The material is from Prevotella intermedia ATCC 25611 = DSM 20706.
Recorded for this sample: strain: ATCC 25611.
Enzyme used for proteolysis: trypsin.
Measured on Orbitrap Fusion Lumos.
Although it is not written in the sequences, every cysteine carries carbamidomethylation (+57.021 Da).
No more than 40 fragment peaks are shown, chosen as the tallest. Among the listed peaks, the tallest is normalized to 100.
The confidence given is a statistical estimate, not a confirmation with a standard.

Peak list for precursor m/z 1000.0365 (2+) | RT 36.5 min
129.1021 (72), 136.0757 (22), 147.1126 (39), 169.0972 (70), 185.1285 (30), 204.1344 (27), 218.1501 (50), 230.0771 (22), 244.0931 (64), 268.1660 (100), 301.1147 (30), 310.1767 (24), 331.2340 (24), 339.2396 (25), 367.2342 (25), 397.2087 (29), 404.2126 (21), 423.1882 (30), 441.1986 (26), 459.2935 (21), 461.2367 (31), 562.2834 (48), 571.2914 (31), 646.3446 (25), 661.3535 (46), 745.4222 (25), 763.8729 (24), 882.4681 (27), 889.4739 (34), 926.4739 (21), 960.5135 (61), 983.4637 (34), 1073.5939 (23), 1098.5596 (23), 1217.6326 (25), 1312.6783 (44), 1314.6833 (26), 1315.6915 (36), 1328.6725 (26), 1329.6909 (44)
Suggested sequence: PAVVGM(ox)VQQIAGSNATQIAK
Posterior probability: 99%
Also possible: none found
Modified residues: oxidation on M6
Formula: C85H147N25O28S
Calculated mass: 1998.0568 Da
Precursor error: +0.8 ppm
Explained intensity: 49%
Bonds covered: 12 of 19
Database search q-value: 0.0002
Observed mass: 1998.058 Da
Residues whose order the peaks leave open: P1-A2, G5-M6, V7-Q9, G12-S13, N14-T16
Fragment annotation:
129.1021 y1-H2O
147.1126 y1
169.0972 b2
185.1285 internal IA
218.1501 y2
268.1660 b3
331.2340 y3
339.2396 a4
367.2342 b4
459.2935 y4
571.2914 b6
745.4222 y7
889.4739 y9
926.4739 b9
960.5135 y10
1073.5939 y11
1312.6783 y13-NH3